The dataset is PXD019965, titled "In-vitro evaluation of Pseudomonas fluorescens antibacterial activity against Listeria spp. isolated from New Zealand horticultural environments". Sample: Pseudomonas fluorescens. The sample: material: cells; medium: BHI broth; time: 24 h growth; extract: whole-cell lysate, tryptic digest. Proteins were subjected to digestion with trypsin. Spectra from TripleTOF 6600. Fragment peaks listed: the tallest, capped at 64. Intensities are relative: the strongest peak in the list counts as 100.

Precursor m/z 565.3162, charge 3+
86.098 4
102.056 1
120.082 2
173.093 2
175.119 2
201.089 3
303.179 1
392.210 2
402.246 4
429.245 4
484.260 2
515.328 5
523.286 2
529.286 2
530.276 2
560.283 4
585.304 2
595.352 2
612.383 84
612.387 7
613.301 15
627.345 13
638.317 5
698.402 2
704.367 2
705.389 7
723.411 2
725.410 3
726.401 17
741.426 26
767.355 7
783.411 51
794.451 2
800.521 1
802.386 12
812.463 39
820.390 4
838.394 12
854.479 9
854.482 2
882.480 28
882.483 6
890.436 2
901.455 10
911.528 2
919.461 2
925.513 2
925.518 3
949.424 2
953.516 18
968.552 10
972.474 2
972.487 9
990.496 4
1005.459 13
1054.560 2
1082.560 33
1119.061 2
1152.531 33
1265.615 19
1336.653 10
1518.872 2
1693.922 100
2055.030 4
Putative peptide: NRVNELGVAEPIVQR
Chance of being right: 0.50
Other possibilities: NRVNELGVAEPLVQR, probability 0.50
I/L variants: identical fragment masses.
Measured neutral mass: 1692.927 Da
Fragment ions for the leading candidate:
612.383,y5
783.411,b7
812.463,y7
1082.560,b10
882.480,b8
741.426,y6
953.516,b9
613.301,b5
968.552,y9
515.328,y4
86.098,L/I immonium
402.246,y3
201.089,internal AE
925.518,a9
854.482,a8
794.451,y7-H2O
173.093,internal AE-CO
392.210,b7++
723.411,y6-H2O
911.528,y8
1054.560,a10
595.352,y5-NH3
484.260,b4
175.119,y1
102.056,E immonium
303.179,y2